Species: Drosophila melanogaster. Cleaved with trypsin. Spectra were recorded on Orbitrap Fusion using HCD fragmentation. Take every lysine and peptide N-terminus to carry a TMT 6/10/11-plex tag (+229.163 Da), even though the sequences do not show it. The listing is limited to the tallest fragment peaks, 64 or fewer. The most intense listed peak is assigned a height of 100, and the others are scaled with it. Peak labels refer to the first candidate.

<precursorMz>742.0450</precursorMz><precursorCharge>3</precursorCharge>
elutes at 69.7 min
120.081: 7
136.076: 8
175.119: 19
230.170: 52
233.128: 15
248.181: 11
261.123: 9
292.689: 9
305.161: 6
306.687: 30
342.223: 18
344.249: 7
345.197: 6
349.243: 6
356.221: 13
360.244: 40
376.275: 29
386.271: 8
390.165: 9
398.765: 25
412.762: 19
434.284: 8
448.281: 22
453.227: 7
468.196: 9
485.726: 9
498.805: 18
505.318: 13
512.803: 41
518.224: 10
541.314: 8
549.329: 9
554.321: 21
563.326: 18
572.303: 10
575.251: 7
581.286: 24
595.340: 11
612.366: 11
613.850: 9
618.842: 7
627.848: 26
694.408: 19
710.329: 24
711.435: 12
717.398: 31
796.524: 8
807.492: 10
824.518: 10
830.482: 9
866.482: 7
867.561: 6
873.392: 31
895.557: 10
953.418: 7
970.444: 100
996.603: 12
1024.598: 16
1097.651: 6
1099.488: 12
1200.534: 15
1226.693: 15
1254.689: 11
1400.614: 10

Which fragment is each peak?
imm F: 120.08
imm Y: 136.08
y1: 175.12
tag ion: 230.17
internal PY-28: 233.13
internal PY: 261.12
y2-17: 305.16
b3(2+): 306.69
b4(2+): 356.22
b1: 386.27
internal EPY: 390.17
b5(2+): 412.76
b6(2+): 448.28
y3: 453.23
y7(2+): 485.73
b7(2+): 512.80
internal PYEQ: 518.22
b8-18(2+): 554.32
b8(2+): 563.33
y4: 581.29
b3-17: 595.34
b3: 612.37
b9-18(2+): 618.84
b9(2+): 627.85
b4-17: 694.41
y5: 710.33
b4: 711.44
a5: 796.52
b5-17: 807.49
b5: 824.52
a6: 867.56
y6: 873.39
b6: 895.56
y7-17: 953.42
y7: 970.44
a7: 996.60
b7: 1024.60
y8: 1099.49
y9: 1200.53
a9: 1226.69
b9: 1254.69
y11: 1400.61

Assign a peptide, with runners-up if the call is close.
1) RPEVIAETEPYEQMFR (0.99)

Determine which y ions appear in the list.
y1, y3, y4, y5, y6, y7, y8, y9 and y11.

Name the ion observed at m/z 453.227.
You are looking at y3 at m/z 453.227, which corresponds to the last 3 residues (MFR), charge 1+.

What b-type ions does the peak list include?
b1, b3, b4, b5, b6, b7, b8 and b9.